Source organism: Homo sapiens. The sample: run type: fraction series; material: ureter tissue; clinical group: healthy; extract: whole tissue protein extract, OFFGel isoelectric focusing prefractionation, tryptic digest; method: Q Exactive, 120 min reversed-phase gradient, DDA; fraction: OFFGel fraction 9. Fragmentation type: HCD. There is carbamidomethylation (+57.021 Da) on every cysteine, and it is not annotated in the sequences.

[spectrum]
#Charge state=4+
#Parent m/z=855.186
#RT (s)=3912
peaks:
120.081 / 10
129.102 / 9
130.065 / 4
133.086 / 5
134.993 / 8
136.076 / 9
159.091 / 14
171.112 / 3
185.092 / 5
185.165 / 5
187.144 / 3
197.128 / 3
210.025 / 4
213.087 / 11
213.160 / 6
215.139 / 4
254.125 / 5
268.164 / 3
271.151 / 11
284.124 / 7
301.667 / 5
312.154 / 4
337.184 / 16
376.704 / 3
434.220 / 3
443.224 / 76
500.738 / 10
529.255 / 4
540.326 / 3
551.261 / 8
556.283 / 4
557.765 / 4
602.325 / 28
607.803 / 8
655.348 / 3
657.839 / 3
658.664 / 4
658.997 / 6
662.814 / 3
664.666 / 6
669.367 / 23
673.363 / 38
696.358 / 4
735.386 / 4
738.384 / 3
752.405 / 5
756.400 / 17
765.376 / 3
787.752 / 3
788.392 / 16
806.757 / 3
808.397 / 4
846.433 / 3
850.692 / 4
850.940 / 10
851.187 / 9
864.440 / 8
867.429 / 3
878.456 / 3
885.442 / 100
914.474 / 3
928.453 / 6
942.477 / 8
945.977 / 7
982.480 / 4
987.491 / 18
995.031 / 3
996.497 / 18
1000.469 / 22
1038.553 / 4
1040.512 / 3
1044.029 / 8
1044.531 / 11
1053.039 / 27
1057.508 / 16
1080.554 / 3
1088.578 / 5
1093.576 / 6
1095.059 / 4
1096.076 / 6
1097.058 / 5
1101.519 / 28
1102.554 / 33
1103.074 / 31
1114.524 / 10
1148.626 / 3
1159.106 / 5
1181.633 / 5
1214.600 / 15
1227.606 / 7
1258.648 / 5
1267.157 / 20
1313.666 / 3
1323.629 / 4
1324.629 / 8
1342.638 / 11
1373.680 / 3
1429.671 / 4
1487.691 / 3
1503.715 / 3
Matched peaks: 885.442 y8; 443.224 y8(2+); 673.363 y6; 1101.519 y10; 602.325 y5; 1053.039 b19(2+); 669.367 b6; 1000.469 y9; 1267.157 b23(2+); 996.497 b18(2+); 987.491 b18-H2O(2+); 756.400 b7; 337.184 y6(2+); 788.392 y7; 1057.508 b9; 1214.600 y11; 159.091 immonium W; 213.087 int(DP); 1044.531 b19-NH3(2+); 271.151 b2; 1342.638 b12; 1114.524 b10; 500.738 y9(2+); 850.940 precursor-NH3(4+); 851.187 precursor-NH3(4+) M+1; 136.076 immonium Y; 864.440 b16(2+); 551.261 y10(2+); 942.477 b8; 1324.629 b12-H2O; 1044.029 b19-H2O(2+); 607.803 y11(2+); 284.124 int(PDA); 1227.606 b11; 945.977 b17(2+); 1096.076 y20(2+); 1093.576 b20-H2O(2+); 213.160 int(LV); 664.666 b18(3+); 254.125 b2-NH3; 1258.648 b23-NH3(2+); 1159.106 b21(2+); 185.165 int(LV-CO); 301.667 y5(2+); 185.092 int(PS); 215.139 int(TL); 850.692 precursor-H2O(4+); 556.283 b5; 557.765 b10(2+); 1038.553 y19(2+); 1429.671 b13; 735.386 b20(3+); 529.255 b9(2+); 434.220 y8-H2O(2+); 1313.666 y12; 806.757 b22(3+); 738.384 b7-H2O; 867.429 y8-H2O; 197.128 int(TL-H2O); 995.031 y18(2+); 787.752 y22(3+); 662.814 b12-H2O(2+); 187.144 int(TL-CO); 655.348 y6-H2O; 171.112 int(GL)
Candidate sequences: {"NRPTSISWDGLDSGKLYTLVLTDPDAPSRKD": "near certain, 99%"}
Modifications: none; Formula: C149H237N41O51; Calculated monoisotopic mass: 3416.7212 Da; Intensity explained: 79%; Observed mass: 3416.715 Da; Order not shown by the fragments: N1-R2, P3-S5, G14-L16, P27-D31